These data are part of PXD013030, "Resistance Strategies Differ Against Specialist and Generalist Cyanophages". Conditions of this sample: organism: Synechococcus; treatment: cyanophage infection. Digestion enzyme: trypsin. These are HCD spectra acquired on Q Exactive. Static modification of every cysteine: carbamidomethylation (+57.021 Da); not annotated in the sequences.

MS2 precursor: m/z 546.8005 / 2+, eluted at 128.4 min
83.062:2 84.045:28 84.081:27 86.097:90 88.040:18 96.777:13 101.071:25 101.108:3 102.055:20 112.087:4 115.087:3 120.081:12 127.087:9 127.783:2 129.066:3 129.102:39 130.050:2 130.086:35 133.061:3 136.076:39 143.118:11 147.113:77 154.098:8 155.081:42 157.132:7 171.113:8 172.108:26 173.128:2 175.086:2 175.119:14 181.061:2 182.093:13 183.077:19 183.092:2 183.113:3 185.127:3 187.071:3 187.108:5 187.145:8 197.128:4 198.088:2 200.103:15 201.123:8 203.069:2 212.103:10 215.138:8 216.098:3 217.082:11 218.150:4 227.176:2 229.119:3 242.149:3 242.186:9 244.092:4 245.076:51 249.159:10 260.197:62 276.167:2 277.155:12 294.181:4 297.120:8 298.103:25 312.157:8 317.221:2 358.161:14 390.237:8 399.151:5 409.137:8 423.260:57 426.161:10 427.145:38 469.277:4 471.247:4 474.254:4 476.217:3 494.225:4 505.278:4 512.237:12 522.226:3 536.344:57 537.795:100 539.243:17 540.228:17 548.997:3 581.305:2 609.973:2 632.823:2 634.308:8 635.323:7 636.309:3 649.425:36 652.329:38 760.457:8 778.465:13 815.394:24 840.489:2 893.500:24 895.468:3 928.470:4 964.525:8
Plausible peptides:
  QADEILYLK: confident
Modified residues: none | Calculated mass: 1091.5863 Da | Share of listed intensity explained: 78% | Bonds covered: 7 of 8
Marked peaks:
* 147.113 = y1 +K
* 260.197 = y2 +L
* 423.260 = y3 +Y
* 536.344 = y4 +L
* 649.425 = y5 +I
* 778.465 = y6 +E
* 893.500 = y7 +D
* 200.103 = b2 +QA
* 129.102 = y1-H2O
* 130.086 = y1-NH3
* 242.186 = y2-H2O
* 760.457 = y6-H2O
* 474.254 = y8-NH3^2
* 182.093 = b2-H2O
* 183.077 = b2-NH3
* 297.120 = b3-H2O
* 298.103 = b3-NH3
* 426.161 = b4-H2O
* 427.145 = b4-NH3
* 539.243 = b5-H2O
* 540.228 = b5-NH3
* 652.329 = b6-H2O
* 815.394 = b7-H2O
* 928.470 = b8-H2O
* 101.071 = a1
* 172.108 = a2
* 537.795 = parent-H2O^2
* 187.071 = int(AD)
* 217.082 = int(DE-CO)
* 227.176 = int(IL)
* 245.076 = int(DE)
* 249.159 = int(LY-CO)
* 277.155 = int(LY)
* 358.161 = int(DEI)
* 390.237 = int(ILY)
* 471.247 = int(DEIL)
* 84.045 = immonium E-H2O
* 84.081 = immonium K-NH3
* 86.097 = immonium L/I
* 88.040 = immonium D
* 101.108 = immonium K
* 102.055 = immonium E
* 136.076 = immonium Y